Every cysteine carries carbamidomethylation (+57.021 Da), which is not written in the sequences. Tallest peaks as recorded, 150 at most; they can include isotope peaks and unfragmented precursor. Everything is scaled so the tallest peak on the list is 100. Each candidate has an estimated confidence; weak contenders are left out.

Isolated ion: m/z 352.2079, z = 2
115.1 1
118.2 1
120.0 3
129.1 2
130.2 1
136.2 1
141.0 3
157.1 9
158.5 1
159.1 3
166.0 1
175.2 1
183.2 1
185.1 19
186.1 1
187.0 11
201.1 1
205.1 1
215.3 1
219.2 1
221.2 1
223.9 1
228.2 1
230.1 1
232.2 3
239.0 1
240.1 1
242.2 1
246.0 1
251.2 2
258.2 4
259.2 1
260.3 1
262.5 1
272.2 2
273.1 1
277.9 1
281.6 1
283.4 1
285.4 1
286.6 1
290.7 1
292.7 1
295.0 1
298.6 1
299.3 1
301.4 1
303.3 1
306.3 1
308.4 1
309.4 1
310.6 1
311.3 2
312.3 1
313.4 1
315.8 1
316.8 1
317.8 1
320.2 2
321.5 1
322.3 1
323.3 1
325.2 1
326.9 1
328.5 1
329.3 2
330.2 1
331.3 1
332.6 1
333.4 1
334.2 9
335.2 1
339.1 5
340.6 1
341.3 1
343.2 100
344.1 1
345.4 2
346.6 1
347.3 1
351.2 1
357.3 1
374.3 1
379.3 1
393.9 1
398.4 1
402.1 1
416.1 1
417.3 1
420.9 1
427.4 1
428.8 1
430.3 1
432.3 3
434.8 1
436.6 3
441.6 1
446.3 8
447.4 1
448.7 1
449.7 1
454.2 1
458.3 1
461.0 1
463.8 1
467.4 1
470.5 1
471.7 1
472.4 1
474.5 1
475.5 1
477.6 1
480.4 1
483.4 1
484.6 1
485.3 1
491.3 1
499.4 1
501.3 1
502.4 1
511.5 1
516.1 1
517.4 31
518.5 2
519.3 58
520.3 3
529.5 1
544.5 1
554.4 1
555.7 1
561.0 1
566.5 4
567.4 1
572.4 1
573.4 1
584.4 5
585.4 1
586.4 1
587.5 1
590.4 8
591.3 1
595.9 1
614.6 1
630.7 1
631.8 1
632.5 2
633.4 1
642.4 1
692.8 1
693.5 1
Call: IASSLGR (95%)
Molecular formula: C29H54N10O10 | Monoisotopic mass: 702.4024 Da | Mass error: -1.7 ppm | Backbone bonds with an ion: 5 of 6 | Protein: Lactate utilization protein C (lutC, O32259) | Position in protein: 16-22 | Organism: Bacillus subtilis | Precursor neutral mass: 702.401 Da | Order not shown by the fragments: G6-R7
Marked peaks: 232.2: y2, 345.4: y3, 432.3: y4, 519.3: y5, 590.4: y6, 185.1: b2, 157.1: y1-H2O or a2, 343.2: precursor-H2O^2, 520.3: y5 isotope, 591.3: y6 isotope

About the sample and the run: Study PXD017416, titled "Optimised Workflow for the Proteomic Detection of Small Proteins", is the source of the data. Species sampled: Bacillus subtilis subsp. subtilis str. 168. Recorded for this sample: strain: 168 trp+; material: cells (intracellular proteins); extract: Arg-C digest; method: LTQ Orbitrap Elite, CID. Fragmentation type: CID. Fragment masses are of low resolution, good to about 0.5 m/z.